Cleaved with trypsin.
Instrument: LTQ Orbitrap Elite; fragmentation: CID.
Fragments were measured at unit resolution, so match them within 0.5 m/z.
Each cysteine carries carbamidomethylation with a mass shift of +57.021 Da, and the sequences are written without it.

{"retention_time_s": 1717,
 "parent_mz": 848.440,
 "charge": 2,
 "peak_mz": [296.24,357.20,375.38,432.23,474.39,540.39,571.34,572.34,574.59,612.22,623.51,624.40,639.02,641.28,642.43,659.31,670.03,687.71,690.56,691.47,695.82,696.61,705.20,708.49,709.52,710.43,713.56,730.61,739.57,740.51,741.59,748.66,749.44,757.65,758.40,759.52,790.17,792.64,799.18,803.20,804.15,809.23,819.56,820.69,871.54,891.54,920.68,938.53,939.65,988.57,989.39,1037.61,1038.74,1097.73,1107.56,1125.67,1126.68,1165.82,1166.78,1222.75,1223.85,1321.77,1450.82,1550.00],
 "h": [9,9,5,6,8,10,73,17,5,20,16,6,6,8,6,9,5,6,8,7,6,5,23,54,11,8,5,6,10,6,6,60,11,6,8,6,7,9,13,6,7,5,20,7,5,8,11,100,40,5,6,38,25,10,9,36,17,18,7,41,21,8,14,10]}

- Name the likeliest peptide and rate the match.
  VTSWGQVTEHPVEVK, probability 99%

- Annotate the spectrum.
  375.38 -> y3, 571.34 -> y5, 708.49 -> y6, 938.53 -> y8, 1037.61 -> y9, 1165.82 -> y10, 1222.75 -> y11, 705.20 -> y12^2+, 748.66 -> y13^2+, 799.18 -> y14^2+, 659.31 -> b6, 758.40 -> b7, 988.57 -> b9, 1125.67 -> b10, 1321.77 -> b12, 1450.82 -> b13, 1550.00 -> b14, 690.56 -> y6-H2O, 819.56 -> y7-H2O, 920.68 -> y8-H2O, 574.59 -> y10-H2O^2+, 739.57 -> y13-H2O^2+, 790.17 -> y14-H2O^2+, 641.28 -> b6-H2O, 741.59 -> b7-NH3, 1107.56 -> b10-H2O, 612.22 -> y11^2+ or b11^2+, 572.34 -> y5 iso1, 709.52 -> y6 iso1, 820.69 -> y7-H2O iso1, 939.65 -> y8 iso1, 1038.74 -> y9 iso1, 1126.68 -> b10 iso1, 1166.78 -> y10 iso1, 1223.85 -> y11 iso1

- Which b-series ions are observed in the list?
  b6, b7, b9, b10, b12, b13 and b14.

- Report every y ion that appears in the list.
  y3, y5, y6, y8, y9, y10, y11, y12, y13 and y14.

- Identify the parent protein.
  Lipoprotein (MXAN_5683, Q1D0K2, Myxococcus xanthus), residues 392 to 406.